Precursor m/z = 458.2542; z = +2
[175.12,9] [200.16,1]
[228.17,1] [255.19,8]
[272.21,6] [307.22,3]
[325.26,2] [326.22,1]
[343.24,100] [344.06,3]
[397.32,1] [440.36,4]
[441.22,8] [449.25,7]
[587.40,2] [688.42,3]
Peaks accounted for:
y1	175.12
b3	272.21
b4	343.24
b5	440.36
b3-NH3	255.19
b4-H2O	325.26
p-H2O++	449.25
Match: GR[Deamidated]GAPVTTR, tentative; NLTGLNQR, doubtful

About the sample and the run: The origin of the sample is Mus musculus. Digestion: trypsin. For these measurements the instrument was LTQ Orbitrap Elite and fragmentation was done by CID. Fragment tolerance: 0.5 m/z.